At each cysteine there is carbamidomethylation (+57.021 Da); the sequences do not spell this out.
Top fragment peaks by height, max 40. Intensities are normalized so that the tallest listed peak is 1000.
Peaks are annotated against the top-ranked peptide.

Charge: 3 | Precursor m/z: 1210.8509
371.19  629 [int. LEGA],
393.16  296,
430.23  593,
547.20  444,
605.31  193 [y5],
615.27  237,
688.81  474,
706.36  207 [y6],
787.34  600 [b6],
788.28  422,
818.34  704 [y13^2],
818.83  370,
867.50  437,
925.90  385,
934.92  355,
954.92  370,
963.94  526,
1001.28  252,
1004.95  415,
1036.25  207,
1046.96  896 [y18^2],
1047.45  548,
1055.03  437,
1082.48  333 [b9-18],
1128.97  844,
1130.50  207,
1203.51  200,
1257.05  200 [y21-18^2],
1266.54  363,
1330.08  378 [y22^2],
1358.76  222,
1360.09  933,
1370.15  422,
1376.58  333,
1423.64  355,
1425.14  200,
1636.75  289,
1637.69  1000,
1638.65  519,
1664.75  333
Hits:
#1 QCEQQLQGQQFYSLEGAPYCEGCYTDTLEK 60%
Precursor neutral mass: 3629.531 Da

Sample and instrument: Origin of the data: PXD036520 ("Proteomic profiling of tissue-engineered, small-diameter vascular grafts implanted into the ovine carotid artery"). The sample was obtained from Ovis aries. The sample was digested using trypsin. Data acquired on timsTOF Pro.